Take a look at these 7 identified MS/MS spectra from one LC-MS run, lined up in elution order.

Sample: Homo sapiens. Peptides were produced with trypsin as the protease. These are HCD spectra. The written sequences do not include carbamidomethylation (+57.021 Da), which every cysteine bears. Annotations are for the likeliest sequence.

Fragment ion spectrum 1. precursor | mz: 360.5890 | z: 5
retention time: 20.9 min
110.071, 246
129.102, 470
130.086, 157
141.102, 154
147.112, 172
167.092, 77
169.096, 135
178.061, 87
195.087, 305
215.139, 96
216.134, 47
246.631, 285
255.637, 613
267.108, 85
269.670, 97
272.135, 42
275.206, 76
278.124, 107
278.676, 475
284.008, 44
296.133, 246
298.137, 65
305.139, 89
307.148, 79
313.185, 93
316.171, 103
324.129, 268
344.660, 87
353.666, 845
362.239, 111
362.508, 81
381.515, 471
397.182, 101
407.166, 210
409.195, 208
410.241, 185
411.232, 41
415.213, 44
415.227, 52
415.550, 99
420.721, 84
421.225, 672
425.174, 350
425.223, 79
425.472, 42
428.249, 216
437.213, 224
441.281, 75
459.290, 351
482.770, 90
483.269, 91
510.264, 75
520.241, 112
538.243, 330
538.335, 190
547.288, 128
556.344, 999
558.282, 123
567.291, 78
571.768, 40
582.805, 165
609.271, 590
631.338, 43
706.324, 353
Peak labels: y1 at 147.112; y2 at 275.206; y3 at 362.239; y4 at 459.290; y5 at 556.344; y5++ at 278.676; y8++ at 482.770; y9++ at 547.288; y10++ at 582.805; y11++ at 631.338; y11+++ at 421.225; b3 at 296.133; b4 at 425.174; y1-H2O at 129.102; y1-NH3 at 130.086; y4-H2O at 441.281; y5-H2O at 538.335; y5-H2O++ at 269.670; b3-H2O at 278.124; b4-H2O at 407.166; b8-H2O++ at 409.195; a4 at 397.182; int. PA-CO at 141.102; int. GH-CO at 167.092; int. PA at 169.096; int. GH at 195.087; int. SK at 216.134; int. HE at 267.108; int. RD at 272.135; int. PAE at 298.137; int. PSK at 313.185; int. GHE at 324.129; int. PPSK at 410.241; int. GHEI at 437.213; int. PAEHRD at 706.324; imm. H at 110.071; y8++ 13C at 483.269
Sequence: TGHEIPAEHRDPPSKK
How sure: 0.99

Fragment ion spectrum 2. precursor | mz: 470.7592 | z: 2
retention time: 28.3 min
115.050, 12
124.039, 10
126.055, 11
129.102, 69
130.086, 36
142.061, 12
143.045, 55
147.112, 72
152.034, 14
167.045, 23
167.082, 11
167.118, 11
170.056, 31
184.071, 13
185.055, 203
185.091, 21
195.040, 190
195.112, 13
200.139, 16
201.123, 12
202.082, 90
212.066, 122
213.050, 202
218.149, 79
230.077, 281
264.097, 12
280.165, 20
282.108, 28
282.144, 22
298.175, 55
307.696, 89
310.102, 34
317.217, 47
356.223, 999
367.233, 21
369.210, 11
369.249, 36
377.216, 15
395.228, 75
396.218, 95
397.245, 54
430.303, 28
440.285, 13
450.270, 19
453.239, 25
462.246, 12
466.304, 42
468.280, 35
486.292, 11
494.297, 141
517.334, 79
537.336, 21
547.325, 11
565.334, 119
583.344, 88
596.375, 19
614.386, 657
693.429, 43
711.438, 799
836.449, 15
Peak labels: y1 at 147.112; y2 at 218.149; y3 at 317.217; y4 at 430.303; y5 at 517.334; y6 at 614.386; y6++ at 307.696; y7 at 711.438; y7++ at 356.223; b2 at 230.077; y1-H2O at 129.102; y1-NH3 at 130.086; y2-H2O at 200.139; y2-NH3 at 201.123; y6-H2O at 596.375; y7-H2O at 693.429; b2-H2O at 212.066; b2-NH3 at 213.050; b3-NH3 at 310.102; a2 at 202.082; precursor-NH3++ at 462.246; int. PS-H2O at 167.082; int. PP-CO at 167.118; int. PS at 185.091; int. PP at 195.112; int. PSL-H2O at 280.165; int. PPS at 282.144; int. PSL at 298.175; int. PPSL at 395.228; int. PSLV at 397.245; int. PSLVA at 468.280; int. PPSLV at 494.297; int. PPSLVA at 565.334
Sequence: DNPPSLVAK
How sure: 0.99

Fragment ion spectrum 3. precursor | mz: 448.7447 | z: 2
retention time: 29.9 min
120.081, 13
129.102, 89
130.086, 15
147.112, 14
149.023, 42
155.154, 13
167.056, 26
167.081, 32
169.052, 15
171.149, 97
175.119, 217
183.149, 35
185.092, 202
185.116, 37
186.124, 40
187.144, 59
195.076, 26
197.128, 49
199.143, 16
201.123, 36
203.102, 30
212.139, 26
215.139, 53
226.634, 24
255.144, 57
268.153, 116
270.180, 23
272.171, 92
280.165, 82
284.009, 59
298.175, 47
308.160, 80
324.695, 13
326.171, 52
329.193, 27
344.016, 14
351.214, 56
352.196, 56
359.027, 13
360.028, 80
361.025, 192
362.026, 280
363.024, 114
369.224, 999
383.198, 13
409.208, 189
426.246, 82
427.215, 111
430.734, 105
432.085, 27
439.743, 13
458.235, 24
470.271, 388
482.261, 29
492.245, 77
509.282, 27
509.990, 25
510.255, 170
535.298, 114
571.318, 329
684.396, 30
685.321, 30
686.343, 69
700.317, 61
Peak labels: y1 at 175.119; y2 at 272.171; y3 at 369.224; y4 at 470.271; y5 at 571.318; y6 at 684.396; b3 at 326.171; b4 at 427.215; y2-NH3 at 255.144; y3-H2O at 351.214; y3-NH3 at 352.196; y4-H2O++ at 226.634; b2-H2O at 195.076; b3-H2O at 308.160; b4-H2O at 409.208; b5-H2O at 510.255; a2 at 185.092; a3 at 298.175; precursor-H2O++ at 439.743; int. TL-CO at 187.144; int. TL-H2O at 197.128; int. TT at 203.102; int. TL at 215.139
Sequence: [-17.0265]-QTLTTPPR
How sure: 0.99

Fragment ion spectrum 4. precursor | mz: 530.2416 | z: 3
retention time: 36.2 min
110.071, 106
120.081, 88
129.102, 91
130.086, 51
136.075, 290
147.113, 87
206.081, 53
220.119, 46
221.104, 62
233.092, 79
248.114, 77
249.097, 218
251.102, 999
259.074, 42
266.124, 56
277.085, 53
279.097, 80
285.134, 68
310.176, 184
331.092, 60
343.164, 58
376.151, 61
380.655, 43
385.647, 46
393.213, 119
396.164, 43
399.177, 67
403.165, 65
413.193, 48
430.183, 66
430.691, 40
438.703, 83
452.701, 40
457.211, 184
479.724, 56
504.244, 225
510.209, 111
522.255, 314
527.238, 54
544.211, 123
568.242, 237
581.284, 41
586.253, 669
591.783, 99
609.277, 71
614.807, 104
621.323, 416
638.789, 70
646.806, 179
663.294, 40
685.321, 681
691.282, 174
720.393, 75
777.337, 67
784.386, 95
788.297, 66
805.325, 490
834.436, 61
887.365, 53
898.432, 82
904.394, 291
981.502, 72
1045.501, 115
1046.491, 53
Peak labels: y1 at 147.113; y2 at 310.176; y3 at 457.211; y4 at 586.253; y5 at 685.321; y5++ at 343.164; y6 at 784.386; y7 at 898.432; y8 at 1045.501; y9++ at 591.783; b2 at 279.097; b4 at 544.211; b5 at 691.282; b6 at 805.325; b6++ at 403.165; b7 at 904.394; b7++ at 452.701; y1-H2O at 129.102; y1-NH3 at 130.086; y3-CH4SO at 393.213; y4-CH4SO at 522.255; y4-H2O at 568.242; y5-CH4SO at 621.323; y6-CH4SO at 720.393; y7-CH4SO at 834.436; y8-CH4SO at 981.502; y10-H2O++ at 646.806; b6-NH3 at 788.297; b7-NH3 at 887.365; a2 at 251.102; int. EM[+15.9949]-H2O at 259.074; int. QH at 266.124; int. EM[+15.9949] at 277.085; int. HF at 285.134; int. VEM[+15.9949] at 376.151; int. HFN at 399.177; int. QHF at 413.193; int. QHFN at 527.238; imm. H at 110.071; imm. F at 120.081; imm. Y at 136.075
Sequence: DYQHFNVVEM[+15.9949]YK
How sure: 0.99

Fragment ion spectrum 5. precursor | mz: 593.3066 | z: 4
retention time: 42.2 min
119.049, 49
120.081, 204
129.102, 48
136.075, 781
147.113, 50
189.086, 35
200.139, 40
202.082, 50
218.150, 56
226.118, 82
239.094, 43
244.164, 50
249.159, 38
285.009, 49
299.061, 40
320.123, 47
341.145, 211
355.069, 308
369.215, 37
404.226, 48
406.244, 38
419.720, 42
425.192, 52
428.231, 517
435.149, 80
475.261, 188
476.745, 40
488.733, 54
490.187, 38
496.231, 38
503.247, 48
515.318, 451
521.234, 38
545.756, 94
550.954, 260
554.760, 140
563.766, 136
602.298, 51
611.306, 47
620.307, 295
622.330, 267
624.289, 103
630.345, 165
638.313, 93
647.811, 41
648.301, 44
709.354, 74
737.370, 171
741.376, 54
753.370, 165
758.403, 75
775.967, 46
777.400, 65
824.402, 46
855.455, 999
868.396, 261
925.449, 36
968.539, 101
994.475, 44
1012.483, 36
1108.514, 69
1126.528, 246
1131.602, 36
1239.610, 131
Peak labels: y1 at 147.113; y2 at 218.150; y5 at 515.318; y6 at 630.345; y7 at 758.403; y8 at 855.455; y8++ at 428.231; y9 at 968.539; y10 at 1131.602; b3 at 425.192; b4 at 496.231; b5 at 624.289; b6 at 737.370; b7 at 824.402; b8 at 925.449; b9 at 1012.483; b10 at 1126.528; b10++ at 563.766; b11 at 1239.610; b11++ at 620.307; y1-H2O at 129.102; y2-H2O at 200.139; y5-H2O++ at 249.159; y7-NH3 at 741.376; y8-NH3++ at 419.720; b9-H2O at 994.475; b10-H2O at 1108.514; b10-H2O++ at 554.760; b11-H2O++ at 611.306; int. ST at 189.086; int. SN at 202.082; int. PQ at 226.118; int. PQD at 341.145; int. PTVA at 369.215; int. PQDPTV at 638.313; imm. Y at 136.075
Sequence: TWHAQISTSNLYLPQDPTVAK
How sure: 0.99

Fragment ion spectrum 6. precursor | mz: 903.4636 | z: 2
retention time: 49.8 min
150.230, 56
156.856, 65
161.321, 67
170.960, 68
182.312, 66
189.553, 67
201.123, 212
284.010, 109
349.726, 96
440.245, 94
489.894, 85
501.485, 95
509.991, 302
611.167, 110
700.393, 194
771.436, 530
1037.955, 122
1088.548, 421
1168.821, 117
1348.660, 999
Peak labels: y6 at 700.393; y7 at 771.436; y9 at 1088.548; y11 at 1348.660; b2 at 201.123; b5-H2O at 440.245
Sequence: SLVGTPYWMAPEVISR
How sure: 0.90

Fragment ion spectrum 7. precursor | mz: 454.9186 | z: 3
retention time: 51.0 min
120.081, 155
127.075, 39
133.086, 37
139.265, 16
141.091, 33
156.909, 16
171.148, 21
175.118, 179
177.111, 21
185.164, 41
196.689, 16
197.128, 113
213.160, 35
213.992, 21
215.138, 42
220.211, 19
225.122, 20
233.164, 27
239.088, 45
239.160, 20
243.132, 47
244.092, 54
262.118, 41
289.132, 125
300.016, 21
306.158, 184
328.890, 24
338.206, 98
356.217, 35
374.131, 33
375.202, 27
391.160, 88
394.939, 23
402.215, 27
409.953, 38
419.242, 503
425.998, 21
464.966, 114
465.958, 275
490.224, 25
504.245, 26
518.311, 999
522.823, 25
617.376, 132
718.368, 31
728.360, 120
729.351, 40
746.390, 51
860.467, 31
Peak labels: y1 at 175.118; y2 at 306.158; y3 at 419.242; y4 at 518.311; y5 at 617.376; y7 at 860.467; b2 at 243.132; b3 at 356.217; y2-NH3 at 289.132; y3-NH3 at 402.215; b2-H2O at 225.122; b3-H2O at 338.206; b6-H2O at 728.360; a2 at 215.138; int. VI-CO at 185.164; int. VI at 213.160; int. NE at 244.092; int. FN at 262.118; int. LFN at 375.202; int. FNE at 391.160; int. FNEV at 490.224; int. LFNE at 504.245; imm. F at 120.081
Sequence: ELLFNEVVIMR
How sure: 0.99